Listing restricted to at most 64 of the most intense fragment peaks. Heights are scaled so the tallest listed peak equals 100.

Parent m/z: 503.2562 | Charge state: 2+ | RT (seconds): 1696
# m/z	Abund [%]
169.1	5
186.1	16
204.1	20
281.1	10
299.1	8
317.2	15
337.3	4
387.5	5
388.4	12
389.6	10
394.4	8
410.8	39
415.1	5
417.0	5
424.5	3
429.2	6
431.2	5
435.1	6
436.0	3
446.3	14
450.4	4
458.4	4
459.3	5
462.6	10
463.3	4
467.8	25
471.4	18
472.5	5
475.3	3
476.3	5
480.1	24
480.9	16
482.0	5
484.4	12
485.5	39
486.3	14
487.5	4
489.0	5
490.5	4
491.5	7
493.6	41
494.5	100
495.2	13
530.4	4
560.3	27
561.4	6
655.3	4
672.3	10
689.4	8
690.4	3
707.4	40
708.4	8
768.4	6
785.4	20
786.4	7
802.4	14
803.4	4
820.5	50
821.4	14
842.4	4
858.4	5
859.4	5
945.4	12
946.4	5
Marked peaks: 204.1: y2; 317.2: y3; 446.3: y4; 707.4: y6; 820.5: y7; 410.8: y7++; 467.8: y8++; 186.1: b2; 299.1: b3; 689.4: b6; 802.4: b7; 859.4: b8; 169.1: b2-NH3; 672.3: b6-NH3; 785.4: b7-NH3; 842.4: b8-NH3; 281.1: b3-H2O or y5++; 560.3: y5 or b5; 494.5: prec-H2O++; 495.2: prec-NH3++; 708.4: y6 iso1; 786.4: b7-NH3 iso1; 821.4: y7 iso1
Candidate: ANLM[Oxidation]NELGK 0.99
Modifications: oxidation on M4; Elemental formula: C41H72N12O15S; Monoisotopic mass: 1004.4961 Da; Explained intensity: 57%; Cleavages seen: 7 of 8; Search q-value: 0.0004; Protein: Signal recognition particle receptor FtsY (ftsY, Q18BB1); Protein positions: 322-330; Organism: Clostridioides difficile

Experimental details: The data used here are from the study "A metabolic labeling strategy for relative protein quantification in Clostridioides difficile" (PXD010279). Taxon: Clostridioides difficile 630. Experimental condition: strain: 630Δerm; material: cells; extract: cytosolic protein fraction; medium: brain heart infusion (BHI) complex medium; time: early stationary phase; internal standard: 15N-labelled cells grown on 15N-CDCM. The enzyme used for digestion was trypsin. Fragment spectra were generated by CID and measured on LTQ Orbitrap Velos. Fragments were measured at unit resolution, so match them within 0.5 m/z.